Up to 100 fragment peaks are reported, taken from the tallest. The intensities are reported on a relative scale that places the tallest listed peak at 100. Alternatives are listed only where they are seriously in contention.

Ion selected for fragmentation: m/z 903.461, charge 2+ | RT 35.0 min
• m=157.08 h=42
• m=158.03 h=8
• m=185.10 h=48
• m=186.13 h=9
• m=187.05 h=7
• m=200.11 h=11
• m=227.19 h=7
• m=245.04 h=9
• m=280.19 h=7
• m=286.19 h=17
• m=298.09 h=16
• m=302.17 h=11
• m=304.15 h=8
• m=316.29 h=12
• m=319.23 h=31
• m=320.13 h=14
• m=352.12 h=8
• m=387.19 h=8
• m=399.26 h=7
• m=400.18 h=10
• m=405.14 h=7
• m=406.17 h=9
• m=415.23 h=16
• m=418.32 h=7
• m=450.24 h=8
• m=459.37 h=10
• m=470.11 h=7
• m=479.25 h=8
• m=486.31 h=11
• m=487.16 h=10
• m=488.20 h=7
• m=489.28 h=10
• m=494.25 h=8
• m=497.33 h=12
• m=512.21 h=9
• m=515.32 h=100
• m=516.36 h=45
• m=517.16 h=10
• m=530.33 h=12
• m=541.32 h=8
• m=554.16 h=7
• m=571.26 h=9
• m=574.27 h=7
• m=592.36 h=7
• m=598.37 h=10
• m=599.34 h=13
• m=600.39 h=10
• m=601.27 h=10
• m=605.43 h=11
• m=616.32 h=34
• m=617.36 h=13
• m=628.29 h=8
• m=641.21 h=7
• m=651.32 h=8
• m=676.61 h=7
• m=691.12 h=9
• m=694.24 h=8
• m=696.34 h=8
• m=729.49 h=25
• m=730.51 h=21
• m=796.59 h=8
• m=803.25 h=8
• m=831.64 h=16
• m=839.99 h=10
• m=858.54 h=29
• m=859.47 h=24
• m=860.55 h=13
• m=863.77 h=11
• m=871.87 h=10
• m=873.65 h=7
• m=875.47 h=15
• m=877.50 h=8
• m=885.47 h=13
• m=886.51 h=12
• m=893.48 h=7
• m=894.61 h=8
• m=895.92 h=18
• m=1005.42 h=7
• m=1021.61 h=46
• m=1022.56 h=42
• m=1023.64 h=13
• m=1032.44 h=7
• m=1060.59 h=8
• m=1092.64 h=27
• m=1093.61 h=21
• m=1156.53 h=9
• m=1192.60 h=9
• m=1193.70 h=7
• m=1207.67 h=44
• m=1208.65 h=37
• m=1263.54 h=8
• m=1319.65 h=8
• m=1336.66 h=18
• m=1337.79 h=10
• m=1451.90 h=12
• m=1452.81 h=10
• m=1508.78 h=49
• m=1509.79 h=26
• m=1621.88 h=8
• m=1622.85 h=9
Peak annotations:
157.08  a_2
185.10  b_2
200.11  y_2-H2O
280.19  b_3-H2O
302.17  y_3-NH3
319.23  y_3
418.32  y_4
497.33  y_5-H2O
515.32  y_5
516.36  y_5 M+1
571.26  a_6
598.37  y_6-H2O
599.34  b_6
616.32  y_6
617.36  y_6 M+1
696.34  b_7-H2O
729.49  y_7
858.54  y_8
894.61  precursor-H2O++
1021.61  y_9
1092.64  y_10
1093.61  y_10 M+1
1207.67  y_11
1208.65  y_11 M+1
1319.65  y_12-NH3
1336.66  y_12
1337.79  y_12 M+1
1508.78  y_14
1509.79  y_14 M+1
1621.88  y_15
1622.85  y_15 M+1
Rank 1: AILGDEN[Deamidated]AYELTPVTAK
P(correct): 80%
Observed mass: 1804.907 Da

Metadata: The sample: organism: enrichment culture (Acetobacterium wieringae and Comamonas sp.); material: cells; medium: H2/bicarbonate minimal medium; treatment: no isoprene; time: 10 days. Proteolytic enzyme: trypsin. Instrument: Orbitrap Fusion Lumos; fragmentation: HCD. The fragment scans are low resolution (about ±0.5 m/z).